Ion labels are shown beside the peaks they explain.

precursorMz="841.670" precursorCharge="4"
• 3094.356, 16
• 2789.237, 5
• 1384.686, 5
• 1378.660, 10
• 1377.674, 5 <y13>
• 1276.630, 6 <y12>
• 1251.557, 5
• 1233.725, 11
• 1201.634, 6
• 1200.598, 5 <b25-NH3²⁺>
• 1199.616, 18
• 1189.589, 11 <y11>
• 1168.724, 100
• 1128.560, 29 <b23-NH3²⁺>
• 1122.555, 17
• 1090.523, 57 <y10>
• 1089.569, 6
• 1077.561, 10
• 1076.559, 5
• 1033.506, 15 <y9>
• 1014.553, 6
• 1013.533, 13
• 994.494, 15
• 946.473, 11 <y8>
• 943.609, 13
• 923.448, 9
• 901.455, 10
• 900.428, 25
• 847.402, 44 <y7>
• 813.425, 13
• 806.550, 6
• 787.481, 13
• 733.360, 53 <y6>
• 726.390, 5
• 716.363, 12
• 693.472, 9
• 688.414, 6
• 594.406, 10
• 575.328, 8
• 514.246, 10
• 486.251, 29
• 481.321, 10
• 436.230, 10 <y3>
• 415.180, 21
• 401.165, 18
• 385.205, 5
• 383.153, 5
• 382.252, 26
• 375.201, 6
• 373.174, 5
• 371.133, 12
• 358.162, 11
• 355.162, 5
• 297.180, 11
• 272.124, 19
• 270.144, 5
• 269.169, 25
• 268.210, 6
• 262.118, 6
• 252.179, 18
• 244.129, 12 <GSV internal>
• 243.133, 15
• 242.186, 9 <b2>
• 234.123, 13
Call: LKTEQGGAHFSVSSLAEGSVTSVGSVNPAENFR picked at isotope +1
Match probability: 0.70
Not ruled out: LKTEQ[+0.9840]GGAHFSVSSLAEGSVTSVGSVNPAENFR 0.15
The 1 Da shift has two readings: isotope or deamidation.
Neutral mass: 3362.651 Da (M+1 peak)

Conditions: The biological source of the sample is Homo sapiens. Sample details: material: ectopic endometriotic stromal cells; method: SILAC spike-in standard, Q Exactive LC-MS/MS. Digestion of the proteins employed trypsin. Peptides were fragmented with HCD.